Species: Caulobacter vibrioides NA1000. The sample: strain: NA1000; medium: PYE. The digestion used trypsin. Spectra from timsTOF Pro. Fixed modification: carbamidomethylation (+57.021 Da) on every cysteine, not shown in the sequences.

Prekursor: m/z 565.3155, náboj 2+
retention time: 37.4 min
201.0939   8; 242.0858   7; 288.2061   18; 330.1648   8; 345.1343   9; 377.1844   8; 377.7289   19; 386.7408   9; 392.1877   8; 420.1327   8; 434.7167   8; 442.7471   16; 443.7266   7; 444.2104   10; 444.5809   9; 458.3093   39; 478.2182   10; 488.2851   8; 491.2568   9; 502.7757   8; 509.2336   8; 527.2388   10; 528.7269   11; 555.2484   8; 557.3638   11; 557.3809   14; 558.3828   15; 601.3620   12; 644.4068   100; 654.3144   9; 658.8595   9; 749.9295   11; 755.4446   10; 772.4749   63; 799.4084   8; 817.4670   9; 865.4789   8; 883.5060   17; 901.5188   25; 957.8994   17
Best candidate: DIEQSVGLLR (confidence 0.99)
Mods: none
Elemental formula: C48H84N14O17
Calculated monoisotopic mass: 1128.6139 Da
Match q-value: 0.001
From protein: Peptide chain release factor 2 (prfB, A0A290MPV4)
Cleavage: one end was not made by the enzyme
Residues the ladder does not order: D1-I2, G7-L8, L9-R10
Peak assignments: y2 288.2061, a3 330.1648, y7^2 386.7408, y8-NH3^2 442.7471, int EQSV 444.2104, y4 458.3093, b5-H2O 555.2484, y5 557.3809, y6 644.4068, b6-H2O 654.3144, y7-NH3 755.4446, y7 772.4749, y8-H2O 883.5060, y8 901.5188